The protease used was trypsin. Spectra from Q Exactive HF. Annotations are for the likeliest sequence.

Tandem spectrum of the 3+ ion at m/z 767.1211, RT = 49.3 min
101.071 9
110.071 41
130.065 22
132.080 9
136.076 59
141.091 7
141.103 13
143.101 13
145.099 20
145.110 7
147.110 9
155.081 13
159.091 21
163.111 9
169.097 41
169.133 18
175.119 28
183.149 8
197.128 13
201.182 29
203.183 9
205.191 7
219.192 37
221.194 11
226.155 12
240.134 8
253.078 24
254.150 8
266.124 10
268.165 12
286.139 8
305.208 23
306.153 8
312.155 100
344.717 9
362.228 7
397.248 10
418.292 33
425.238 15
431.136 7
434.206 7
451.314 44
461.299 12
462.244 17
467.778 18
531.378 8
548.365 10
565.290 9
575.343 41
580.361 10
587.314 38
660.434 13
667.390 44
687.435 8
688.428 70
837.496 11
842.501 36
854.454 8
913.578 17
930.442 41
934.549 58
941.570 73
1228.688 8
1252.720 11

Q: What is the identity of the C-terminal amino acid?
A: K, that is, lysine.

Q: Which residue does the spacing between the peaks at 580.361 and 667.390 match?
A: Observed difference: 87.029. Matching residue: serine (S). Residue mass: 87.032.

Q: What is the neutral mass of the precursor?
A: The calculation (m/z − 1.00728) × 3 returns 2298.341 Da.

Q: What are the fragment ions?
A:
ion	m/z
y1 +K[+304.2054]	451.31
y2 +E	580.36
y3 +S	667.39
y5 +AV	837.50
y6 +P	934.55
y6^2	467.78
b2 +[+304.2054]-GV	461.30
b3 +N	575.34
b4 +L	688.43
b6 +PG	842.50
b7 +V	941.57
b10 +PVD	1252.72
a4	660.43
a7	913.58
internal-PGV	254.15
internal-LPG	268.17
internal-PVD	312.16
internal-PVDL	425.24

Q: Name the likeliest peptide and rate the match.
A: [+304.2054]-GVNLPGVPVDLPAVSEK[+304.2054] (confidence 99%)

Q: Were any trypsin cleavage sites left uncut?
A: No, none.

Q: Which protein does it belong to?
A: Pyruvate kinase (B6RHH5), residues 199 to 215 (not unique: other genes encoding it, 4).

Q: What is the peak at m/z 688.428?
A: It is b4 at m/z 688.428: the first 4 residues (GVNL), charge 1+.

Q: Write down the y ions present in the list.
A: y1, y2, y3, y5 and y6.